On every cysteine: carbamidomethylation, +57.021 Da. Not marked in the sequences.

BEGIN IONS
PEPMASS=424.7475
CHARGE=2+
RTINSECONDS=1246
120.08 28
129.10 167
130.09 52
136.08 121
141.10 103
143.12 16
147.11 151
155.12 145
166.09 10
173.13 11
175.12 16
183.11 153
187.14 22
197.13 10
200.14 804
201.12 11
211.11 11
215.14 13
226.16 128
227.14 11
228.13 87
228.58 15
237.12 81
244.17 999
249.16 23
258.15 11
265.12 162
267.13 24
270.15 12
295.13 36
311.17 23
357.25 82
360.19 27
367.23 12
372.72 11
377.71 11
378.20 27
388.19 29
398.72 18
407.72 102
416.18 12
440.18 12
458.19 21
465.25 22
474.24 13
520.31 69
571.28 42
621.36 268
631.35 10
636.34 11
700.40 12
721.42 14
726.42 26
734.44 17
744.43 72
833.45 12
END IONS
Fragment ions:
| m/z | ion |
|---|---|
| 147.11 | y1 +K |
| 357.25 | y3 +PL |
| 520.31 | y4 +Y |
| 621.36 | y5 +T |
| 734.44 | y6 +L |
| 228.13 | b2 +NL |
| 129.10 | y1-H2O |
| 130.09 | y1-NH3 |
| 211.11 | b2-NH3 |
| 311.17 | b3-H2O |
| 474.24 | b4-H2O |
| 200.14 | a2 |
| 360.19 | LTY-H2O internal |
| 378.20 | LTY internal |
| 136.08 | imm Y |
First choice: NLTYPLK (prob. 0.55); or NLTYLPK (prob. 0.45)
The order of two neighbouring residues is in doubt.
Neutral mass: 847.480 Da

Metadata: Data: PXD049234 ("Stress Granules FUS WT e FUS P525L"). Material from Homo sapiens was analysed. The study characterises the protein content of stress granules in a neural human cell model carrying wild-type FUS or the ALS-linked FUS P525L mutant. Stress granules induced by arsenite were immunoprecipitated through GFP-tagged G3BP1, with beads-only controls, in triplicate. Conditions of this sample: material: stress granule immunoprecipitate; genotype: FUS P525L; treatment: anti-GFP pull-down (GFP-G3BP1); stress: sodium arsenite 0.5 mM. Digestion protease: trypsin. Instrument: Orbitrap Exploris 480, HCD.